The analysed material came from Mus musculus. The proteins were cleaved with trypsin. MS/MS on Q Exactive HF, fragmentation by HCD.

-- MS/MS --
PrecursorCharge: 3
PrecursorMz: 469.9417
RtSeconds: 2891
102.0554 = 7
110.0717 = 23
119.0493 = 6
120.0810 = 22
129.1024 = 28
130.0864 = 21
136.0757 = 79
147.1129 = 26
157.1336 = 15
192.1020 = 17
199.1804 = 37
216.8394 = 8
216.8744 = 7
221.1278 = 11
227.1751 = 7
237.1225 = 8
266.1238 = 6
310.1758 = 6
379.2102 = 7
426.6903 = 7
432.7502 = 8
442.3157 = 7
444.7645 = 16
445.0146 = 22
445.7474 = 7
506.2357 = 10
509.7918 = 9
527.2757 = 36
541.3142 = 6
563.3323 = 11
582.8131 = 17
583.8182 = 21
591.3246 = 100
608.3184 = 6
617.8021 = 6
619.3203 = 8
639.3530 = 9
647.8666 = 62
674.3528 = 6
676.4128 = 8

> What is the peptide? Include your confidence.
LLYARDIPRYK (99%)

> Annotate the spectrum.
m/z 147.1129: y1 +K
m/z 310.1758: y2 +Y
m/z 563.3323: y4 +PR
m/z 676.4128: y5 +I
m/z 509.7918: y8²⁺ +ARD
m/z 591.3246: y9²⁺ +Y
m/z 647.8666: y10²⁺ +L
m/z 227.1751: b2 +LL
m/z 129.1024: y1-H2O
m/z 130.0864: y1-NH3
m/z 582.8131: y9-NH3²⁺
m/z 639.3530: y10-NH3²⁺
m/z 541.3142: b9-NH3²⁺
m/z 199.1804: a2
m/z 506.2357: YARD internal
m/z 136.0757: imm. Y

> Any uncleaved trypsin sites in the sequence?
The count is 2, after R5 and R9.

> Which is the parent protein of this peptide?
Plexin-B1 (Plxnb1, Q8CJH3), residues 2020 to 2030.

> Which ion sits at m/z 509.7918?
Ion y8²⁺ is the peak at m/z 509.7918: the last 8 residues (ARDIPRYK), charge 2+.